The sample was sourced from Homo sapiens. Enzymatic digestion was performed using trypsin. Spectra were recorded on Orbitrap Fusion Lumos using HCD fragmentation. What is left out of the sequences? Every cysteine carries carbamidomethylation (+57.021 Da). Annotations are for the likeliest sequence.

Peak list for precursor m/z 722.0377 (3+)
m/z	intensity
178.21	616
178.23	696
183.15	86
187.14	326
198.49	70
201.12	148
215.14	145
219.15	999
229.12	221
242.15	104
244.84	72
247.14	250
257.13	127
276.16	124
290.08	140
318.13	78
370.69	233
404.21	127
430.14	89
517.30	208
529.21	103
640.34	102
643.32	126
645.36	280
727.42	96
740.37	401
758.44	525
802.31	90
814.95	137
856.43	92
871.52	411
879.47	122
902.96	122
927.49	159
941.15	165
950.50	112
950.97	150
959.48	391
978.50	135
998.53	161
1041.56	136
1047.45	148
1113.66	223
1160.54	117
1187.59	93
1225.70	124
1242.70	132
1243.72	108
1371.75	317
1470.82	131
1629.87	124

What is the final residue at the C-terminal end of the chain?
Lysine, symbol K.

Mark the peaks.
276.16: y2 +EK
404.21: y3 +Q
517.30: y4 +L
645.36: y5 +Q
758.44: y6 +L
871.52: y7 +I
1113.66: y8 +K[GG]
1242.70: y9 +E
1371.75: y10 +E
1470.82: y11 +V
814.95: y13(2+) +GT
879.47: y14(2+) +E
959.48: y15(2+) +C
247.14: b2 +FV
950.97: y15-NH3(2+)
219.15: a2
201.12: TV internal
229.12: VE internal
242.15: LQ internal
290.08: CE internal

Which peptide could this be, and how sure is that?
FVCEGTVEEK[GG]ILQLQEK (prob. 0.99)

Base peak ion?
The peak at m/z 219.15 is assigned to a2, which represents the first 2 residues (FV), charge 1+, minus CO.